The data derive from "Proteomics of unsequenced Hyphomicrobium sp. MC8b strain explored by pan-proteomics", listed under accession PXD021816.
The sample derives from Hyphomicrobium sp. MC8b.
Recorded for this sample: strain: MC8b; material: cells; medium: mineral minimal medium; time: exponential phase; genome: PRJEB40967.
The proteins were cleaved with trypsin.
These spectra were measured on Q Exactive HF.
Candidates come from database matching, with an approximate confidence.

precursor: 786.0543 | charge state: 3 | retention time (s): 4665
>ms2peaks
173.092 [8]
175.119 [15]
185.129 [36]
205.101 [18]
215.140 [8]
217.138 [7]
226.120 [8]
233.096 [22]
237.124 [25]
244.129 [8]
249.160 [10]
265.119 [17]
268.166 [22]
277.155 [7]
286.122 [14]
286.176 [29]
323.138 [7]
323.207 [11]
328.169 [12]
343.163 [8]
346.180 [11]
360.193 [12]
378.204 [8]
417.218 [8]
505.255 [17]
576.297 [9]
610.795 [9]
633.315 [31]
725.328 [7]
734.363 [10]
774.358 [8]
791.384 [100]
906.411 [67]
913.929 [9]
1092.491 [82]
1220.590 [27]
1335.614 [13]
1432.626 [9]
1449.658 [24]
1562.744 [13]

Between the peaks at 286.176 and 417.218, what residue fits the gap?
Spacing 131.042 -> methionine (M), residue mass 131.040.

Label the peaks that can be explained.
y1 +R	175.119
y4 +GC[Carbamidomethyl]L	505.255
y5 +A	576.297
y6 +G	633.315
y7 +T	734.363
y8 +G	791.384
y9 +D	906.411
y10 +W	1092.491
y11 +K	1220.590
y11^2	610.795
y12 +D	1335.614
y13 +N	1449.658
y13^2	725.328
y14 +L	1562.744
y16^2 +TY	913.929
b2 +IA	185.129
b3 +T	286.176
b4 +M	417.218
y8-NH3	774.358
y13-NH3	1432.626
b3-H2O	268.166
internal-AT	173.092
internal-TM-CO	205.101
internal-LT	215.140
internal-TM	233.096
internal-TY-CO	237.124
internal-DK	244.129
internal-YL-CO	249.160
internal-TY	265.119
internal-YL	277.155
internal-TML-H2O	328.169
internal-LND	343.163
internal-TML	346.180
internal-LTY-H2O	360.193
internal-LTY	378.204

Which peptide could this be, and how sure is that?
IATMLTYLNDKWDGTGAGC[Carbamidomethyl]LR 99%

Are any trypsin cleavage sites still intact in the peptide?
missed=1; after K11.

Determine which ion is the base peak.
m/z 791.384 is identified as y8, representing the last 8 residues (GTGAGCLR), charge 1+.